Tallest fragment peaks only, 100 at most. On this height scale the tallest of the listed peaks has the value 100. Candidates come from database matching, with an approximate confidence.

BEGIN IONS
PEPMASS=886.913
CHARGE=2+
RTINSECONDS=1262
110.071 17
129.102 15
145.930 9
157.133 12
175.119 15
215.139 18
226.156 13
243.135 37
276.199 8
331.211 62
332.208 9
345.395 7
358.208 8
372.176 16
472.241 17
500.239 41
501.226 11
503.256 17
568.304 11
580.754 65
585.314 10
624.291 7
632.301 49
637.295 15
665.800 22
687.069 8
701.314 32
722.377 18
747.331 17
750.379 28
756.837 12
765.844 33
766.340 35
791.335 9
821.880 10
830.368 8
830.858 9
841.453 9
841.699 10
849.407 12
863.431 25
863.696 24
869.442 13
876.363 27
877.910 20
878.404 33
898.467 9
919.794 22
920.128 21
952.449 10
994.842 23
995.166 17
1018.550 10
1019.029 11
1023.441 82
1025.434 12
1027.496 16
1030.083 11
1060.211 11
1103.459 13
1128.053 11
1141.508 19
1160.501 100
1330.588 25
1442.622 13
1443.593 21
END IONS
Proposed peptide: IEEAGIHFEDEGDGVR (confidence 99%)
Theoretical neutral mass: 1771.8013 Da | Matched intensity: 64% | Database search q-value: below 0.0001 | Source protein: UDP-N-acetylglucosamine 1-carboxyvinyltransferase (murA, A0A8S0VVK7) | Location: 266-281 | Organism: Acididesulfobacillus acetoxydans | Neutral mass: 1771.811 Da | Residues the ladder does not order: G12-D13, G14-V15
Explained peaks: 175.12 [y1]; 331.21 [y3]; 503.26 [y5]; 632.30 [y6]; 747.33 [y7]; 876.36 [y8]; 1023.44 [y9]; 1160.50 [y10]; 580.75 [y10++]; 637.30 [y11++]; 1330.59 [y12]; 665.80 [y12++]; 701.31 [y13++]; 765.84 [y14++]; 830.37 [y15++]; 243.14 [b2]; 372.18 [b3]; 500.24 [b5]; 750.38 [b7]; 1141.51 [b10]; 1442.62 [b13]; 756.84 [y14-H2O++]; 215.14 [a2]; 472.24 [a5]; 877.91 [precursor-H2O++]; 878.40 [precursor-NH3++]; 110.07 [imm. H]; 766.34 [y14++ isotope]

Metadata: Organism of origin: Acididesulfobacillus acetoxydans. Sample details: strain: DSM 29876; material: cells; medium: anoxic basal medium with glycerol and yeast extract; time: mid-exponential phase; treatment: sulfate as electron acceptor (20 mM sulfate). Enzyme: trypsin. Setup: Orbitrap Exploris 480, HCD.